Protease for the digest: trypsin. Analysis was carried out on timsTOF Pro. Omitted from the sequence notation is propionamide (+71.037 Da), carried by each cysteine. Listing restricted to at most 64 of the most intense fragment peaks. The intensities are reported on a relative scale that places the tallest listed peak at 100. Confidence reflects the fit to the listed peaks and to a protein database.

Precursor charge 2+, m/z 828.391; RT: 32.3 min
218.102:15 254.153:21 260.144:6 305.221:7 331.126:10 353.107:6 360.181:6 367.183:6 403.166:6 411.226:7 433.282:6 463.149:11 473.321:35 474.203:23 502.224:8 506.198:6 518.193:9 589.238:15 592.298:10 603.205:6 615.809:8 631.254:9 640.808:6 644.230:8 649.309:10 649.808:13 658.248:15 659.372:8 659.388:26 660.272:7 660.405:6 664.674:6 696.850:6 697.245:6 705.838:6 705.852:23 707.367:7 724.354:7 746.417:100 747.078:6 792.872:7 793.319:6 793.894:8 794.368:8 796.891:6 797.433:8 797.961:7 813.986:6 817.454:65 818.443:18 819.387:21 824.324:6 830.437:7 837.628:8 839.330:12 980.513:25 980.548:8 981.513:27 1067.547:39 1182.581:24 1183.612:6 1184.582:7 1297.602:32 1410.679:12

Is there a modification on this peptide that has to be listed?
No, none to report.

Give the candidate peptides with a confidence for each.
ACLDDSYASGEGLKR
Match probability: 99%

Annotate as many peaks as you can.
331.126 internal SGEG; 403.166 internal CLD; 473.321 y4; 474.203 b4; 518.193 internal CLDD; 589.238 b5; 649.309 y12 2+; 649.808 y12 2+ M+1; 658.248 b6-H2O; 659.388 y6; 696.850 y13-H2O 2+; 705.852 y13 2+; 746.417 y7; 792.872 y14 2+; 817.454 y8; 819.387 p-H2O 2+; 839.330 b7; 980.513 y9; 981.513 y9 M+1; 1067.547 y10; 1182.581 y11; 1297.602 y12; 1410.679 y13

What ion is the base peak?
The signal at m/z 746.417 is annotated y7: the last 7 residues (SGEGLKR), charge 1+.

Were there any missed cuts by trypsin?
Missed sites: 1, after K14.

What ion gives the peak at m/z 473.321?
m/z 473.321 is identified as y4, representing the last 4 residues (GLKR), charge 1+.

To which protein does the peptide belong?
IQ motif and SEC7 domain-containing protein 1 (IQSEC1, Q6DN90), residues 905 to 919.